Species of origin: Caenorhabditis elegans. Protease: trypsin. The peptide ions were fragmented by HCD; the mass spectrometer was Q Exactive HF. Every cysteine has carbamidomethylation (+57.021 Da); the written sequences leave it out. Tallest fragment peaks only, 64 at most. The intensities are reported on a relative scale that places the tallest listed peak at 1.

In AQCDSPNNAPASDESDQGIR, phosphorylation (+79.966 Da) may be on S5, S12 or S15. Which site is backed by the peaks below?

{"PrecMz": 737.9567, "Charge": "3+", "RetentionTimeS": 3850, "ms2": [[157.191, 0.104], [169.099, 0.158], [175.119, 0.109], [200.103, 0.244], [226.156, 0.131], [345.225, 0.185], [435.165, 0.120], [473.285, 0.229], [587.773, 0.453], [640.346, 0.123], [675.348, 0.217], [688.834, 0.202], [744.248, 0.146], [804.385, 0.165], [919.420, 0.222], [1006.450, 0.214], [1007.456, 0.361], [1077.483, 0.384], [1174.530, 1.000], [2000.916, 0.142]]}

The assignment to S5 agrees with y11 2+ at 587.773, y10 at 1077.483 and y11 at 1174.530, while the assignment to S12 does not. The assignment to S5 agrees with y11 2+ at 587.773, y10 at 1077.483 and y11 at 1174.530, while the assignment to S15 does not. It is on S5, making the peptide AQCDS(+79.97)PNNAPASDESDQGIR.

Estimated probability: 0.99
What each peak is: 169.099 int. AP; 175.119 y1; 200.103 b2; 345.225 y3; 473.285 y4; 587.773 y11 2+; 675.348 y6; 804.385 y7; 919.420 y8; 1006.450 y9; 1077.483 y10; 1174.530 y11